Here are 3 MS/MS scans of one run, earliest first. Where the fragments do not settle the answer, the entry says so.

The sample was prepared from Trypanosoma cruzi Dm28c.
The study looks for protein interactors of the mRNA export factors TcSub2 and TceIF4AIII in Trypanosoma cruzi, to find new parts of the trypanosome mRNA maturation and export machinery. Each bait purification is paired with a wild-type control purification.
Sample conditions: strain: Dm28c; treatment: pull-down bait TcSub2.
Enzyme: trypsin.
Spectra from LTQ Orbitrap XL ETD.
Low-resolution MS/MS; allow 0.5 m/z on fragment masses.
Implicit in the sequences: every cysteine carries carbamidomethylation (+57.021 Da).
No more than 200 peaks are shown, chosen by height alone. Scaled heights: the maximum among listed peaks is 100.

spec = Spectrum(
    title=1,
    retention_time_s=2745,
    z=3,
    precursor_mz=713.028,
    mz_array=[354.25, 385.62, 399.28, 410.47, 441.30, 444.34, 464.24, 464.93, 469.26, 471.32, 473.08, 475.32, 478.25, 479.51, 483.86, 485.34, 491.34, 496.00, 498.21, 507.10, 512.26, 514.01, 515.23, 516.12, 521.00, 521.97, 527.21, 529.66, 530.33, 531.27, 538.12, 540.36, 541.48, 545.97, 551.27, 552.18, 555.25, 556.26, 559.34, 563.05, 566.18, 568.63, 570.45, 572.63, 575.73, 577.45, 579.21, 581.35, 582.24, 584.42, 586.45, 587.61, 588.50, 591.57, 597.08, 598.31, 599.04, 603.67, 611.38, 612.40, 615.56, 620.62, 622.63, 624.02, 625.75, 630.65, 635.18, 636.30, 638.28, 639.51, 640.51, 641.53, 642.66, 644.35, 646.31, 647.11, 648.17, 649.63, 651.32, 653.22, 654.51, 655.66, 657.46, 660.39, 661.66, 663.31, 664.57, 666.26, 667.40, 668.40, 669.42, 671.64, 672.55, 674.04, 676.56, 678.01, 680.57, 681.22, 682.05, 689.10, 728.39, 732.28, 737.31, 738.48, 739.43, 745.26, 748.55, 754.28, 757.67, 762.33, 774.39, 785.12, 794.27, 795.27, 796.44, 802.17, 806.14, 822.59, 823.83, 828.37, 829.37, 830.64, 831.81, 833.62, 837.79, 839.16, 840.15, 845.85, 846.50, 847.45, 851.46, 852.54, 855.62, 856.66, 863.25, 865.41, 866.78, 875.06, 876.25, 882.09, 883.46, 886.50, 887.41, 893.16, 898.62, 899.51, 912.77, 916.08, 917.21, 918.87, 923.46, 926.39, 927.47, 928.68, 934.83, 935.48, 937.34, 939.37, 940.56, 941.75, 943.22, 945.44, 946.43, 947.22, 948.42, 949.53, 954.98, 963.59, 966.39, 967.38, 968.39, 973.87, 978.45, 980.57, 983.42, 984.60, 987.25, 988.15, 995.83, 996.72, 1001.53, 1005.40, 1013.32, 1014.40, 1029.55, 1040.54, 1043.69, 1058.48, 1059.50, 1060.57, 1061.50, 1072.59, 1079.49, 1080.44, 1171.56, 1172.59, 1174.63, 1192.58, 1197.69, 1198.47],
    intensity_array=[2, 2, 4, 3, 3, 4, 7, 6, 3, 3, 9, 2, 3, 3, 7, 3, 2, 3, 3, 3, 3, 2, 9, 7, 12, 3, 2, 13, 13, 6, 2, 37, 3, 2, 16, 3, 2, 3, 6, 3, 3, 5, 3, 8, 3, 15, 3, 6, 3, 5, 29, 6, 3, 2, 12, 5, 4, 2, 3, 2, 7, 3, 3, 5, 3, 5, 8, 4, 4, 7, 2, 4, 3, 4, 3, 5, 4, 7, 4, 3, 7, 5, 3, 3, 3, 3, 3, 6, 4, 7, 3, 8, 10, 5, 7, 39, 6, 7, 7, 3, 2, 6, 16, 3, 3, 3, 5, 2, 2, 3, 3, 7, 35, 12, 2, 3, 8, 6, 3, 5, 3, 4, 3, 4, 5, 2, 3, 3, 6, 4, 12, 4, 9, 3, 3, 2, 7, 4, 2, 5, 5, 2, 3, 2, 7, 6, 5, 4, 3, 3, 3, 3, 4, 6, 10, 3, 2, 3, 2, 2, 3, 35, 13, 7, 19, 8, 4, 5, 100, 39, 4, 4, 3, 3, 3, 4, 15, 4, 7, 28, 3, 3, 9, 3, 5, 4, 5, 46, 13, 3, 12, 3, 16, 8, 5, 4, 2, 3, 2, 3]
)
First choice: ATITKDDTVLLN(+0.98)GGGESSMVK - 95%
Backbone bonds with an ion: 9 of 20; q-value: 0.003; Observed mass: 2136.062 Da
Fragment assignments:
464.24,y4
551.27,y5
737.31,y7
794.27,y8
851.46,y9
966.39,y10
1079.49,y11
540.36,y11(2+)
1192.58,y12
597.08,y12(2+)
515.23,b5
945.44,b9
1058.48,b10
529.66,b10(2+)
586.45,b11(2+)
672.55,b13(2+)
948.42,y10-18
1061.50,y11-18
521.00,b10-18(2+)
577.45,b11-18(2+)
552.18,y5 13C
738.48,y7 13C
795.27,y8 13C
852.54,y9 13C
949.53,y10-18 13C
967.38,y10 13C
1059.50,b10 13C
1080.44,y11 13C

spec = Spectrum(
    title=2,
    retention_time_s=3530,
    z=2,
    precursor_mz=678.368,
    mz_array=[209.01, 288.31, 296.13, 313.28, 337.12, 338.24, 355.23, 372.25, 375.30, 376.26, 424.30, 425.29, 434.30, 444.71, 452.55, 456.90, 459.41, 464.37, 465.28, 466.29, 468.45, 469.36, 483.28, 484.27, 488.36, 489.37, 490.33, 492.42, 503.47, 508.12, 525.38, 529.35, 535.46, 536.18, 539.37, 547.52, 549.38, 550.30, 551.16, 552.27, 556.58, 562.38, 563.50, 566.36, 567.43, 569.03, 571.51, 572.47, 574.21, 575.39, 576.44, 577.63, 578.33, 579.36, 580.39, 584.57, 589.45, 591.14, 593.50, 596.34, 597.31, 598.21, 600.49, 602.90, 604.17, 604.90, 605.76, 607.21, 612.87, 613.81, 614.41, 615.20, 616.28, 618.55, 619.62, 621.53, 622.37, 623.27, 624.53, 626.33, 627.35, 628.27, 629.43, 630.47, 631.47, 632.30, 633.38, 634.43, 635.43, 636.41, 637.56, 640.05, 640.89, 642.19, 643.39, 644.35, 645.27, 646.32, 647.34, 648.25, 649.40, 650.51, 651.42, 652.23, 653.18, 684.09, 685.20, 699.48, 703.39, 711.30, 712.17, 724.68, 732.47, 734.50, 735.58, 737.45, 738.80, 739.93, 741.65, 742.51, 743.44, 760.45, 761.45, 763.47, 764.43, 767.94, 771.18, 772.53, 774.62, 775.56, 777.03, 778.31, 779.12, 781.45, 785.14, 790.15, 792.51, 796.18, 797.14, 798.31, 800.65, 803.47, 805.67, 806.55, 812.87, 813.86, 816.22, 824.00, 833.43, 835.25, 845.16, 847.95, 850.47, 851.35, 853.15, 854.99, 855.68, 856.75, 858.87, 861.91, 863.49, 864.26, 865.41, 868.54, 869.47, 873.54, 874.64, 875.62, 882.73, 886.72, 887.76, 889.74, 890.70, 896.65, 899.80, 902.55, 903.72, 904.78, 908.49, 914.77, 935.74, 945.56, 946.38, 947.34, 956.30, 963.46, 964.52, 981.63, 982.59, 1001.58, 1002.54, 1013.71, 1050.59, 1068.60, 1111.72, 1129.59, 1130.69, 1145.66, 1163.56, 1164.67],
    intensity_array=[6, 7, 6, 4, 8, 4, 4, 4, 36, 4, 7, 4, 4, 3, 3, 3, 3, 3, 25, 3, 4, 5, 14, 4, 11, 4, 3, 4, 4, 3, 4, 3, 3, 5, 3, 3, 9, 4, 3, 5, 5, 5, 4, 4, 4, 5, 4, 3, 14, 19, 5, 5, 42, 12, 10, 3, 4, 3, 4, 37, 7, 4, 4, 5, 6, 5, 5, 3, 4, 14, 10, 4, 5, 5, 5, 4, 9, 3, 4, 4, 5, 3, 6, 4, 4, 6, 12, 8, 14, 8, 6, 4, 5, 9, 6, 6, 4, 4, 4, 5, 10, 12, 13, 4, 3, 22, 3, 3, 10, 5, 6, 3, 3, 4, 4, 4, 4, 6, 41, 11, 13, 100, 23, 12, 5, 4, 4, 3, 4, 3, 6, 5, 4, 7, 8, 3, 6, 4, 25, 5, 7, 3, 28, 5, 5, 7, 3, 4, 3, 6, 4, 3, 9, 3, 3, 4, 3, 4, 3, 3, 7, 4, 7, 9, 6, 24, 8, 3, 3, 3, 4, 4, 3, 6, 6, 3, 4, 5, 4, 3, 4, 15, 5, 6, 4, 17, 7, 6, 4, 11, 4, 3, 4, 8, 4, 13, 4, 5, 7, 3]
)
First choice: T(+27.99)PQQIGQSLSLR - 70%; (+27.99)-TPQQIGQSLSLR - 15%
Organism: Trypanosoma cruzi; Observed mass: 1354.721 Da
Fragment assignments for the first candidate:
288.31,y2
375.30,y3
488.36,y4
575.39,y5
703.39,y6
760.45,y7
873.54,y8
1001.58,y9
1129.59,y10
613.81,y11(2+)
355.23,b3
483.28,b4
596.34,b5
781.45,b7
868.54,b8
981.63,b9
1068.60,b10
743.44,y7-17
337.12,b3-18
465.28,b4-18
578.33,b5-18
635.43,b6-18
763.47,b7-18
850.47,b8-18
963.46,b9-18
1050.59,b10-18
376.26,y3 13C
484.27,b4 13C
489.37,y4 13C
576.44,y5 13C
597.31,b5 13C
761.45,y7 13C
869.47,b8 13C
874.64,y8 13C
982.59,b9 13C
1002.54,y9 13C
1130.69,y10 13C

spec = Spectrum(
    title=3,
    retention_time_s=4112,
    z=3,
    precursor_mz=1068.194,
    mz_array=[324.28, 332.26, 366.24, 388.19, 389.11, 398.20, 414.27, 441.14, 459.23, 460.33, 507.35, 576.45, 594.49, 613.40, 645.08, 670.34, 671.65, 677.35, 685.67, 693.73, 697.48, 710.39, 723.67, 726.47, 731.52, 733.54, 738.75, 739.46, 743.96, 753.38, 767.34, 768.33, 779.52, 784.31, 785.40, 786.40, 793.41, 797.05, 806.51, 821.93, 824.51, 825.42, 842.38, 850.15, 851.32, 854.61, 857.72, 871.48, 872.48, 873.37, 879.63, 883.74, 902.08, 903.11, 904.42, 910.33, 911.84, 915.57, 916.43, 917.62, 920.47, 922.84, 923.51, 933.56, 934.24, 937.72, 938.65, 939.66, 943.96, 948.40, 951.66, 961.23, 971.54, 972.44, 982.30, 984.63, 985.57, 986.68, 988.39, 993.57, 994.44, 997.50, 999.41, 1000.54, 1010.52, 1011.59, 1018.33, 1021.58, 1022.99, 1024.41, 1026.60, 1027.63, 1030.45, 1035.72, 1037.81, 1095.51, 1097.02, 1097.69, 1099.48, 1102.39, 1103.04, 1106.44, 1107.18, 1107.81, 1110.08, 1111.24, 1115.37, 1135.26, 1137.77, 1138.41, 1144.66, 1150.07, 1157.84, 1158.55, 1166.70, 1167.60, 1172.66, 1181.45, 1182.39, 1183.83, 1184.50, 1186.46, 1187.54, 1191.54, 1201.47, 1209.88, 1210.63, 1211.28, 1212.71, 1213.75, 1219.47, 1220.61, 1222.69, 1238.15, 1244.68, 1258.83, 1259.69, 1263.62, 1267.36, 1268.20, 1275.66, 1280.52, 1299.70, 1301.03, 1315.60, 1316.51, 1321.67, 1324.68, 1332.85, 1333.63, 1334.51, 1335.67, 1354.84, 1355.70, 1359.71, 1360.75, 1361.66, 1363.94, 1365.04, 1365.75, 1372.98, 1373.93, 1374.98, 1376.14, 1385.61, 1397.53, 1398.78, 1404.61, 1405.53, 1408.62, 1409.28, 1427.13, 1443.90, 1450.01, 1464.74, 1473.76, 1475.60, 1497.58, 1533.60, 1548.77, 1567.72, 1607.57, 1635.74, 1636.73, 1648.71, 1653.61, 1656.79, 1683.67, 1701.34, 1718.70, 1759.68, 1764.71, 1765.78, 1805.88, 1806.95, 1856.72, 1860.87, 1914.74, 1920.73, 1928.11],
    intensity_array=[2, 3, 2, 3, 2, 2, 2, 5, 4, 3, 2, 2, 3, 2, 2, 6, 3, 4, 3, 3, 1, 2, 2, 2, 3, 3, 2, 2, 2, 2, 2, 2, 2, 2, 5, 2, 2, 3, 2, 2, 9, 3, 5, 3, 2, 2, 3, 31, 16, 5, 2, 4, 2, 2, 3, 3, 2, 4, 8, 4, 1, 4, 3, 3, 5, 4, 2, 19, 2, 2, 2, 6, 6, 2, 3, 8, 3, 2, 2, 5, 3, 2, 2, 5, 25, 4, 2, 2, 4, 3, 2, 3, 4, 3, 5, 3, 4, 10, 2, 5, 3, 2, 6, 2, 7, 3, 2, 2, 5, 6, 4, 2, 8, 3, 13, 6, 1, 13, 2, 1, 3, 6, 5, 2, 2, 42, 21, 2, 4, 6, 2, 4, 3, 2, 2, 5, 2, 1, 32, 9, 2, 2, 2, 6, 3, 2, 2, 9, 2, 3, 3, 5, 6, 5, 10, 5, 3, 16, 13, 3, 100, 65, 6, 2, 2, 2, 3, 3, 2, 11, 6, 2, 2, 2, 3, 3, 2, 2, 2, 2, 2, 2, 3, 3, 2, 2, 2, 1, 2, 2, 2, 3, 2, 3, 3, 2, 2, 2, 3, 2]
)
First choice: SGGGEAPNN(+0.98)GSALAGRPFSDFDLLPNTVEALK - 85%
Backbone bonds with an ion: 13 of 31; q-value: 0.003; Organism: Trypanosoma cruzi; Observed mass: 3201.560 Da
Fragment assignments:
871.48,y8
984.63,y9
1097.69,y10
1212.71,y11
1359.71,y12
1805.88,y16
1010.52,y18(2+)
1181.45,y22(2+)
1209.88,y23(2+)
1267.36,y24(2+)
1372.98,y26(2+)
1408.62,y27(2+)
388.19,b5
459.23,b6
670.34,b8
785.40,b9
842.38,b10
1000.54,b12
1184.50,b14
1166.70,b24(2+)
824.51,b10-18
1363.94,y26-18(2+) or b28-17(2+)
786.40,b9 13C
825.42,b10-18 13C
872.48,y8 13C
985.57,y9 13C
1360.75,y12 13C
1806.95,y16 13C